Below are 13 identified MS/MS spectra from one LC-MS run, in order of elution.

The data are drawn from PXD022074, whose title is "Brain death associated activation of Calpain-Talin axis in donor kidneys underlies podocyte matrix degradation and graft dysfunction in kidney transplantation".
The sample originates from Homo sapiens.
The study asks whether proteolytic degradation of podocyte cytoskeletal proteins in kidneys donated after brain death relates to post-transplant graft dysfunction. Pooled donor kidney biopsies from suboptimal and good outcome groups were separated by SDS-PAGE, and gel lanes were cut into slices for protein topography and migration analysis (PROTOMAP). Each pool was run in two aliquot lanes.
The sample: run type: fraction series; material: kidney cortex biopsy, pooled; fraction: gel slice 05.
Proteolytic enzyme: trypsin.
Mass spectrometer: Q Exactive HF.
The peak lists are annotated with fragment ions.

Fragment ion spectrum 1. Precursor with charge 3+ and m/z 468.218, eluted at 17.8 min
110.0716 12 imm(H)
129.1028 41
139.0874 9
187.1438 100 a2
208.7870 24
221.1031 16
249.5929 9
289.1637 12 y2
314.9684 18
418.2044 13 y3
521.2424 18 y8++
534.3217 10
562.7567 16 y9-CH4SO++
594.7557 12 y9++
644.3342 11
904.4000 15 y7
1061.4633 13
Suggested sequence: TIM[+15.9949]HDENKENR (confidence 99%)
PTMs: oxidation on M3; Chemical formula: C55H91N19O22S; Explained intensity: 57%; Bond coverage: 5 of 10; From protein: Dedicator of cytokinesis protein 1 (DOCK1, Q14185); Residues the ladder does not order: T1-I2, D5-K8, N10-R11

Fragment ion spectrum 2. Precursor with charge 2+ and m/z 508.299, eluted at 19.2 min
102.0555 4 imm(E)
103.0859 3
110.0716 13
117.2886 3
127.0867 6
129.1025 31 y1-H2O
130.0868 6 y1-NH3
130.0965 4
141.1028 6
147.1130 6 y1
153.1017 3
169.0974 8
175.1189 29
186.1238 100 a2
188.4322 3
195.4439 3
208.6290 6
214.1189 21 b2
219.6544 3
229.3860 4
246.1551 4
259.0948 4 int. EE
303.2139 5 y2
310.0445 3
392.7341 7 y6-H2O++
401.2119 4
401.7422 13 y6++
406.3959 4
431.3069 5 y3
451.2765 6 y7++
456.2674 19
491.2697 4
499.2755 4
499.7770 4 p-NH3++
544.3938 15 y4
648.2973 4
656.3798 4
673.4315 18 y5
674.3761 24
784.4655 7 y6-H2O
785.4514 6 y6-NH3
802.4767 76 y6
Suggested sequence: NVEELKRK (confidence 99%)
PTMs: none; Chemical formula: C43H78N14O14; Explained intensity: 67%; Bond coverage: 7 of 7; From protein: Laminin subunit beta-1 (LAMB1, P07942); Residues the ladder does not order: none

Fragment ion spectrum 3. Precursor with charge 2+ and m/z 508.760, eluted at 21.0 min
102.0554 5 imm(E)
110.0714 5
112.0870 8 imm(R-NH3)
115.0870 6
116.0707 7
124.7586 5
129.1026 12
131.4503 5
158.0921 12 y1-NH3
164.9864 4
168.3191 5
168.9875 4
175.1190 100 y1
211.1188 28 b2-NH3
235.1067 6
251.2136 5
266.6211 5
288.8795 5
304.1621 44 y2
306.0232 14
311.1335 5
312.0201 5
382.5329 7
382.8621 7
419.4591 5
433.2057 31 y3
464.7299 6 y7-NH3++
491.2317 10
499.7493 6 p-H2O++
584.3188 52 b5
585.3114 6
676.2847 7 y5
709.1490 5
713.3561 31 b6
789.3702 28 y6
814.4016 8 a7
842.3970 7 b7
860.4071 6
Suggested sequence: ARLQDEER (confidence 99%)
PTMs: none; Chemical formula: C40H69N15O16; Explained intensity: 72%; Bond coverage: 5 of 7; From protein: Afadin (AFDN, P55196); Residues the ladder does not order: A1-R2, Q4-D5

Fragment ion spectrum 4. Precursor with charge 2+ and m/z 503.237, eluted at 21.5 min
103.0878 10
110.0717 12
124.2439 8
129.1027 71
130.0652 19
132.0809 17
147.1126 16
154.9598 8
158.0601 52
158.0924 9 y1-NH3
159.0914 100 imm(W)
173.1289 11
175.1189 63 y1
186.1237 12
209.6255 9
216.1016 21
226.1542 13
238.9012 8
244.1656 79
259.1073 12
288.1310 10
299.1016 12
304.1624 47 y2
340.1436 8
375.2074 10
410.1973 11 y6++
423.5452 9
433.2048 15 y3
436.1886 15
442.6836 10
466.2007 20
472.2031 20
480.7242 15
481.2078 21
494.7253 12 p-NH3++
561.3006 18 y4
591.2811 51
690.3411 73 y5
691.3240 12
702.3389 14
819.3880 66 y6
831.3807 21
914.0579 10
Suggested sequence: WEEKEER (confidence 99%)
PTMs: none; Chemical formula: C43H64N12O16; Explained intensity: 39%; Bond coverage: 6 of 6; From protein: Lysocardiolipin acyltransferase 1 (LCLAT1, Q6UWP7); Residues the ladder does not order: none

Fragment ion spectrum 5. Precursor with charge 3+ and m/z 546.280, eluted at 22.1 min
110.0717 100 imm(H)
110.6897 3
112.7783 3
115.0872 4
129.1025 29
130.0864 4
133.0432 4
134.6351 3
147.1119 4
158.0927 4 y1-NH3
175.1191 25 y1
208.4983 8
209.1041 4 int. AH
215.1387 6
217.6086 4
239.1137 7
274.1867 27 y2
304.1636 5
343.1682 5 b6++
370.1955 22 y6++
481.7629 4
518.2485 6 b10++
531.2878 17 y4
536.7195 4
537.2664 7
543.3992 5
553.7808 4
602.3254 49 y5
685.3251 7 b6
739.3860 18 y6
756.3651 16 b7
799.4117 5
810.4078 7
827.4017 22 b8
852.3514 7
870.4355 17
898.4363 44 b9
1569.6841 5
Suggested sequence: AQREEAAAAHAQEVR (confidence 90%)
PTMs: none; Chemical formula: C66H109N25O24; Explained intensity: 71%; Bond coverage: 8 of 14; From protein: Rootletin (CROCC, Q5TZA2); Residues the ladder does not order: A1-A6, Q12-E13

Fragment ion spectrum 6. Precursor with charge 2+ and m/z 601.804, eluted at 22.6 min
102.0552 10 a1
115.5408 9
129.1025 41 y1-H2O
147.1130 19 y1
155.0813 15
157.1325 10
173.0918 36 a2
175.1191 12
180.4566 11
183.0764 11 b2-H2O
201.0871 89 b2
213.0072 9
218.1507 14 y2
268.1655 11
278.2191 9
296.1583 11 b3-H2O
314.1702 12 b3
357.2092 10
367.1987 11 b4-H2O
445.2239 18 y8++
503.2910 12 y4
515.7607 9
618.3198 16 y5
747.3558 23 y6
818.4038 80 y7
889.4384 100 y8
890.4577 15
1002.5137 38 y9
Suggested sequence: EALAAEDREAK (confidence 99%)
PTMs: none; Chemical formula: C49H83N15O20; Explained intensity: 82%; Bond coverage: 8 of 10; From protein: Thyroid receptor-interacting protein 11 (TRIP11, Q15643); Residues the ladder does not order: E1-A2, R8-E9

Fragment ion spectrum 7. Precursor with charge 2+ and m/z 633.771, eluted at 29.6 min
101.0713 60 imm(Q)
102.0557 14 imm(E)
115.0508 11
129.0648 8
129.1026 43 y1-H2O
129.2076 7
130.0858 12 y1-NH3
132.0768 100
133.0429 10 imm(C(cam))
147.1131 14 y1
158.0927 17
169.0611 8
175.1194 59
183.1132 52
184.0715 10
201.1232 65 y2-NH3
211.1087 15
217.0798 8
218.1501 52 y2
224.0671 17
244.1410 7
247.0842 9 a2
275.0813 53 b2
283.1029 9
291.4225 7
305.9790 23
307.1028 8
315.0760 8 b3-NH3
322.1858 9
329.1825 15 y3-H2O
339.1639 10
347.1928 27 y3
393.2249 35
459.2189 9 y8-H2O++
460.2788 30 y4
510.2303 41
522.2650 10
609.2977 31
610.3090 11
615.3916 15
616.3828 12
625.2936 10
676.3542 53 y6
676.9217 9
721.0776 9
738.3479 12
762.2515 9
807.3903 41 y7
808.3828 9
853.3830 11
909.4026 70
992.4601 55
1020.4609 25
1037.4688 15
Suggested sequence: NC[+57.0215]GQMSEIEAK (confidence 90%)
PTMs: carbamidomethylation on C2; Chemical formula: C49H83N15O20S2; Explained intensity: 40%; Bond coverage: 7 of 10; From protein: Talin-1 (TLN1, Q9Y490); Residues the ladder does not order: N1-C2, G3-Q4, S6-E7
Probably co-isolated: EVQGNESEAFR (2+, m/z 633.29): 175.1194 [y1], 322.1858 [y2], 393.2249 [y3], 522.2650 [y4], 609.2977 [y5], 738.3479 [y6], 909.4026 [y8], 1037.4688 [y9]

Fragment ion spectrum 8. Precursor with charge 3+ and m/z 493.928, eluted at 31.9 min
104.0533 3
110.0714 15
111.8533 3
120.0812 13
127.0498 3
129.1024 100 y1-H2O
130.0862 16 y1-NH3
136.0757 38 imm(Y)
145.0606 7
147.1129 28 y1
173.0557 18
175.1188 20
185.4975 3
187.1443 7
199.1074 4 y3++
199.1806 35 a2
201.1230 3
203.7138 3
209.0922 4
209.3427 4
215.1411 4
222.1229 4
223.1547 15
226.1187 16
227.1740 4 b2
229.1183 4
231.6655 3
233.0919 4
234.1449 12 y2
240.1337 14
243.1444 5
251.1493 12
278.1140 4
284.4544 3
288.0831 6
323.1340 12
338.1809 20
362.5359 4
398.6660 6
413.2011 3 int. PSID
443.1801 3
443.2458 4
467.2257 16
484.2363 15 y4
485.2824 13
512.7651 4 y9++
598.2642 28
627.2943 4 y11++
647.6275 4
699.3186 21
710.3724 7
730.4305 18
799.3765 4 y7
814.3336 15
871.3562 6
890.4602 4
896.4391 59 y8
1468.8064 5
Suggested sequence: IIDNKPSIDSYSK (confidence 99%)
PTMs: none; Chemical formula: C65H106N16O23; Explained intensity: 46%; Bond coverage: 8 of 12; From protein: ATP-dependent translocase ABCB1 (ABCB1, P08183); Residues the ladder does not order: D3-N4, S7-D9

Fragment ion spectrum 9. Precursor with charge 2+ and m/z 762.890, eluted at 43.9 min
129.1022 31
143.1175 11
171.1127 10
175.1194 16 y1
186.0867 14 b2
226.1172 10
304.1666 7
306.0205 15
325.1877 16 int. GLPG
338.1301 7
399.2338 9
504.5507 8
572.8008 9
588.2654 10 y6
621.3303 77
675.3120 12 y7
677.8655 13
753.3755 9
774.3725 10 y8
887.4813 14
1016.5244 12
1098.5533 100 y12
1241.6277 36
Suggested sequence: GQAGLPGGLVSPGSGDR (confidence 90%)
PTMs: none; Chemical formula: C63H105N21O23; Explained intensity: 39%; Bond coverage: 6 of 16; From protein: Junctional cadherin 5-associated protein (JCAD, Q9P266); Residues the ladder does not order: G1-Q2, A3-L5, P6-L9, P12-D16

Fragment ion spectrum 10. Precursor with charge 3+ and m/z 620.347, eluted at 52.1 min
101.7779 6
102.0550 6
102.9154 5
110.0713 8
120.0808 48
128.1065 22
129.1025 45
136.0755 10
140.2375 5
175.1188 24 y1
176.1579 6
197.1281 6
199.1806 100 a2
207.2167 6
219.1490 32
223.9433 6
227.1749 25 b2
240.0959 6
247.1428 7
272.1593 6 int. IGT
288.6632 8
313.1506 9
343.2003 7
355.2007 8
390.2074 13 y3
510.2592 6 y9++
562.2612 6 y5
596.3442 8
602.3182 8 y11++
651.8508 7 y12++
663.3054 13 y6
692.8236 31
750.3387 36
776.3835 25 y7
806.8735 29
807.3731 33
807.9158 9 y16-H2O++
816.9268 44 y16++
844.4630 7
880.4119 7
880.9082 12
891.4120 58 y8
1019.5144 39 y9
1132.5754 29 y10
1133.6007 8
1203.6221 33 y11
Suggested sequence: LIGTATVALKDLTGDQSR (confidence 99%)
PTMs: none; Chemical formula: C79H139N23O28; Explained intensity: 51%; Bond coverage: 11 of 17; From protein: Myoferlin (MYOF, Q9NZM1); Residues the ladder does not order: G3-T6, G14-D15, Q16-S17

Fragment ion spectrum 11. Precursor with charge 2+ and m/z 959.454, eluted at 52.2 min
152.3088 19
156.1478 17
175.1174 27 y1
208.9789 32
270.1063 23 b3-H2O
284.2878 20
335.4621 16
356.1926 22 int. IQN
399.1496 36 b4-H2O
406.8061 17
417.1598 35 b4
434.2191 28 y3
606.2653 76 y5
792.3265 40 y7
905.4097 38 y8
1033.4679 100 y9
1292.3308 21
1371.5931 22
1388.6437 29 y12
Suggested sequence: DATEIQNIQIADGDVC[+57.0215]R (confidence 99%)
PTMs: carbamidomethylation on C16; Chemical formula: C77H128N24O31S; Explained intensity: 73%; Bond coverage: 8 of 16; From protein: Vacuolar protein sorting-associated protein 26C (VPS26C, O14972); Residues the ladder does not order: D1-E4, Q6-I8, A11-D12, G13-D14, V15-C16

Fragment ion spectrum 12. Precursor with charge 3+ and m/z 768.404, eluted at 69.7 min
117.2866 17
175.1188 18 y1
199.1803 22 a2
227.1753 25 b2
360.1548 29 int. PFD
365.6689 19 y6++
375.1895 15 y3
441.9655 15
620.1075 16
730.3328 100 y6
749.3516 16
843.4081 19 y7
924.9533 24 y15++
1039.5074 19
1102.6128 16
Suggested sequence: ILLDTRFELPFDIPEEEAR (confidence 90%)
PTMs: none; Chemical formula: C105H163N25O33; Explained intensity: 73%; Bond coverage: 6 of 18; From protein: Protein unc-13 homolog B (UNC13B, O14795); Residues the ladder does not order: L3-D4, T5-D12, P14-E16, E17-A18

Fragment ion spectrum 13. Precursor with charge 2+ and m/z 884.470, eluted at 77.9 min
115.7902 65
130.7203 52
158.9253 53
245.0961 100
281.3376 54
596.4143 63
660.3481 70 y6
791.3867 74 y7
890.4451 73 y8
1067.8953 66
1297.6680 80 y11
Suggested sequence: ILPM[+15.9949]FFIVMPGMISR (confidence 90%)
PTMs: oxidation on M4; Chemical formula: C83H134N18O18S3; Explained intensity: 40%; Bond coverage: 4 of 14; From protein: Sodium/glucose cotransporter 4 (SLC5A9, Q2M3M2); Residues the ladder does not order: I1-M4, F5-I7, P10-R15